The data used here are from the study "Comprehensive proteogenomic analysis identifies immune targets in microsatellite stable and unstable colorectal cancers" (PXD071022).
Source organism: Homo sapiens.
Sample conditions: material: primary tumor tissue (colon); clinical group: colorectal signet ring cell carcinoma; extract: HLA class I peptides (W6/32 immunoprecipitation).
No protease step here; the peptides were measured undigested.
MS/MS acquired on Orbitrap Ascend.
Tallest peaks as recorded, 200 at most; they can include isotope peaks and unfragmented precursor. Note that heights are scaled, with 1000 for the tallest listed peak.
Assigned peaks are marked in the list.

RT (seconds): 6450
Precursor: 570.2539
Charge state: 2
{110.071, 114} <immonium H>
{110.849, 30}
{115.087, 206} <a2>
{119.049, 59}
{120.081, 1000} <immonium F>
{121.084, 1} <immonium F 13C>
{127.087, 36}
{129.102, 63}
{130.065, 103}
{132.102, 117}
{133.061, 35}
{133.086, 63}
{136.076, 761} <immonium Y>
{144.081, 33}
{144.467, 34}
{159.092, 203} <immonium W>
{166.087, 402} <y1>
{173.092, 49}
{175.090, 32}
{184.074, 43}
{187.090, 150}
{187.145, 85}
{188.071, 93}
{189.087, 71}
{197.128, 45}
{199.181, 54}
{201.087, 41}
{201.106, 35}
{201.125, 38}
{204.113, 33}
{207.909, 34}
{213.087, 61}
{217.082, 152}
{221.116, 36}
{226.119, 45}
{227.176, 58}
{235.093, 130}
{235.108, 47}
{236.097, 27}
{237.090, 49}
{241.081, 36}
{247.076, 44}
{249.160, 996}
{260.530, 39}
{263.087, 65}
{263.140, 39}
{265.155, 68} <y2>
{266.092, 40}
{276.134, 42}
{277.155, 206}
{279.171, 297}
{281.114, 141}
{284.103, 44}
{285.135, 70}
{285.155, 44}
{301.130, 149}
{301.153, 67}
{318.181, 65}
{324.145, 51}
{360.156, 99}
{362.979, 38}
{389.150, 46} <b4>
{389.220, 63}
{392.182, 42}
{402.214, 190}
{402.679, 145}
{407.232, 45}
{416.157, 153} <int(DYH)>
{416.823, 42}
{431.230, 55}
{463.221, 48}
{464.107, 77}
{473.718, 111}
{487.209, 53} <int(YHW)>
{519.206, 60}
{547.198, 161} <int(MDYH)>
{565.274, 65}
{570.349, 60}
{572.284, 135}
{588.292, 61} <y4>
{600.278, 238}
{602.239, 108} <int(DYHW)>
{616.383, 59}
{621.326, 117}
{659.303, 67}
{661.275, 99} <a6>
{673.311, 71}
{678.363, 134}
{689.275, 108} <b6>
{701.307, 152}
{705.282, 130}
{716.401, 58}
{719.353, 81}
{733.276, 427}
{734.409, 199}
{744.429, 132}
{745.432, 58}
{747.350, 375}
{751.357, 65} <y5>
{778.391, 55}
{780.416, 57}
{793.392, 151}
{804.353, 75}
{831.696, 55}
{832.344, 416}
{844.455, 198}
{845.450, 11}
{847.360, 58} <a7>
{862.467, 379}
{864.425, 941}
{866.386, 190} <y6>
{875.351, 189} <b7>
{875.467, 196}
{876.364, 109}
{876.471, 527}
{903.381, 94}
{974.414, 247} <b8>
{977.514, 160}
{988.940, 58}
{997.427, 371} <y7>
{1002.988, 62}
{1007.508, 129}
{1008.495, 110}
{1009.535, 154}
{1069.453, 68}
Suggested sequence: AAMDYHWVF
Reliability: secure
Other contenders: none found
Mods: none; Monoisotopic mass: 1138.4906 Da; Mass error: +2.3 ppm; Explained intensity: 28%; Protein: Chemerin-like receptor 1 (CMKLR1, Q99788); Location: 99-107; Organism: Homo sapiens; Observed mass: 1138.493 Da
Probably co-isolated: YLADLYHFV, charge 2, m/z 570.79; its peaks: 277.155 is b2, 402.214 is y3, 463.221 is b4, 565.274 is y4, 678.363 is y5, 793.392 is y6, 864.425 is y7, 977.514 is y8